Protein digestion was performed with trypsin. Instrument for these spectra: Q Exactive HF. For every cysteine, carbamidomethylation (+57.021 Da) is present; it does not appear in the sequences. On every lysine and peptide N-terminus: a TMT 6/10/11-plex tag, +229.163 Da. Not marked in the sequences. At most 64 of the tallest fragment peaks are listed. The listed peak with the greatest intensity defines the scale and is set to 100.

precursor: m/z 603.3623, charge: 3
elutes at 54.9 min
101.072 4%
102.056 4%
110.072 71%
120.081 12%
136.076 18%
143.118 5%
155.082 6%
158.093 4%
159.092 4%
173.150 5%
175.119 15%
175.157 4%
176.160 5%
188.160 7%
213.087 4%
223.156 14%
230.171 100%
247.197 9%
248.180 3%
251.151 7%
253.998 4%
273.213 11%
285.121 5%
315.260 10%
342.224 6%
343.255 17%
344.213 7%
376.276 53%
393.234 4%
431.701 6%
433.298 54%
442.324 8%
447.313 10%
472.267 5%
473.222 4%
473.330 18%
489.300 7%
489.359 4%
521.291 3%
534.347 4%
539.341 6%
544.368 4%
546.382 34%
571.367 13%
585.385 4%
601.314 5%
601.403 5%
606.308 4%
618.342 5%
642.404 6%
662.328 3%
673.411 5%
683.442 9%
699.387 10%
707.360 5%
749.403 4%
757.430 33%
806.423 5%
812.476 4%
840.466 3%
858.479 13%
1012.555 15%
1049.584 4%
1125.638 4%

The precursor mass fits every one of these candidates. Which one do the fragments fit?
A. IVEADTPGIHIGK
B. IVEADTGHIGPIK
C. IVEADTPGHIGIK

A, peptide IVEADTPGIHIGK. Matched b and y ion counts: 13 for A, 8 for B and 10 for C.

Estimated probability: 99%
Fragment assignments: 102.056 (imm. E), 110.072 (imm. H), 155.082 (internal-PG), 223.156 (internal-IH-CO), 230.171 (intact tag), 251.151 (internal-IH), 315.260 (a1), 342.224 (y4²⁺), 343.255 (b1), 376.276 (y1), 433.298 (y2), 442.324 (b2), 546.382 (y3), 571.367 (b3), 642.404 (b4), 683.442 (y4), 757.430 (b5), 840.466 (b6-H2O), 858.479 (b6), 1012.555 (b8), 1125.638 (b9)